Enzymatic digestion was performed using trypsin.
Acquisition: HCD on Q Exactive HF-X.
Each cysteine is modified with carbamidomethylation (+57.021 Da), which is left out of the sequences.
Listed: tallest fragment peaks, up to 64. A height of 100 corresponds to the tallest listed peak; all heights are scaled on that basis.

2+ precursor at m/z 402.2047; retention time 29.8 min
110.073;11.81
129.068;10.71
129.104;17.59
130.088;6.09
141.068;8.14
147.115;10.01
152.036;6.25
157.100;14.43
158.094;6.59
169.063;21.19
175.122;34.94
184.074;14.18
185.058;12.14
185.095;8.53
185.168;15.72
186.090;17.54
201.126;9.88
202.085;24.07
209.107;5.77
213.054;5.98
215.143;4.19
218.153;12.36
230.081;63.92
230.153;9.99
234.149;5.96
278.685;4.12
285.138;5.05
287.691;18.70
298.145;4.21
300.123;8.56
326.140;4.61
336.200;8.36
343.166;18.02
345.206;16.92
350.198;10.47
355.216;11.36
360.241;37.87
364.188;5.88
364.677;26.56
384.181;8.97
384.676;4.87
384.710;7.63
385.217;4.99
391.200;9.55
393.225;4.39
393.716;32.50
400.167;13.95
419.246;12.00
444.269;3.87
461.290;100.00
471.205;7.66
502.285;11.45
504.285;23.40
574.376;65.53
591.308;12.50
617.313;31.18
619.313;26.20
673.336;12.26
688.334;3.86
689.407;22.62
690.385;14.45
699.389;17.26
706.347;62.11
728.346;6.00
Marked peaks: 175.122 y1; 391.200 y3; 504.285 y4; 619.313 y5; 706.347 y6; 185.095 b2; 300.123 b3; 158.094 y1-NH3; 688.334 y6-H2O; 157.100 a2
Plausible peptides:
- PSDISER 98%
Modified residues: none
Theoretical neutral mass: 802.3821 Da
Intensity explained: 19%
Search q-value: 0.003
Source protein: Uracil phosphoribosyltransferase (upp, A0A2X0SG18)
Residues: 121-127
Protein's organism: Brochothrix thermosphacta
Neutral mass: 802.395 Da
Peptide ends: one end was not made by the enzyme